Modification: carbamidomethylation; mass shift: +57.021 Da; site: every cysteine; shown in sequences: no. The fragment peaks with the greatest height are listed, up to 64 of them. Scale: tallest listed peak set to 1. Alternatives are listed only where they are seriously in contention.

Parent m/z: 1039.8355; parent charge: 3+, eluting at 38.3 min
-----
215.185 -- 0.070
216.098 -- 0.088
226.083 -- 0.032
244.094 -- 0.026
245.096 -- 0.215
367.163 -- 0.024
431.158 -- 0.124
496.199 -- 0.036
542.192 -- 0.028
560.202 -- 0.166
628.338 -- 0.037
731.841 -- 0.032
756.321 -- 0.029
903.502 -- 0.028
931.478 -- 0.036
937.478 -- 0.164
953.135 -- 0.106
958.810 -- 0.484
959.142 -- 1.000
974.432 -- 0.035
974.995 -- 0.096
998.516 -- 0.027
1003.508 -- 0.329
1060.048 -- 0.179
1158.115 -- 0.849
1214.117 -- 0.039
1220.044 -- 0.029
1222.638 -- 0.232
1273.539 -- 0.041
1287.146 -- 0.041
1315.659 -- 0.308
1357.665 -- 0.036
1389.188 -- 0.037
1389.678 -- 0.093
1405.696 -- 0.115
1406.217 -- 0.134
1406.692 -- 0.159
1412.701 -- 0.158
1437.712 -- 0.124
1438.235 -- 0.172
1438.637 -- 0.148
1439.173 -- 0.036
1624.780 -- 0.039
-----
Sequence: NEPM[Oxidation]GEEPVLGPARPDSGAQAEQIGERPVA
Probability correct: 0.90
Matched intensity: 76%
Cleavages seen: 13 of 29
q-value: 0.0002
Precursor neutral mass: 3116.485 Da
Stretches of unproven order: N1-E2, P8-V9, P12-R14, P15-D16, S17-A21, E22-I24, G25-A30
Annotated peaks:
216.098 a2+
226.083 b2-H2O+
244.094 b2+
245.096 int. PM[Oxidation]
431.158 int. EPM[Oxidation]G
560.202 int. PM[Oxidation]GEE
628.338 y6+
958.810 y28+++
959.142 y28+++ isotope
974.995 y19++
998.516 y9+
1003.508 y20++
1060.048 y21++
1158.115 y23++
1214.117 y24-NH3++
1222.638 y24++
1287.146 y25++
1315.659 y26++
1389.188 y27++
1389.678 y27++ isotope
1412.701 y14+
1437.712 y28++
1624.780 y16+

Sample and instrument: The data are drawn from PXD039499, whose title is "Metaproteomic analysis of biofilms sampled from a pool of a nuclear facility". Conditions of this sample: organism: biofilm bacterial community (Sphingomonas, Caulobacter, Acidovorax); material: biofilm scraped from pool wall; setting: storage pool for radioactive materials in a nuclear facility. Digestion of the proteins employed trypsin. Spectrometer: Q Exactive HF.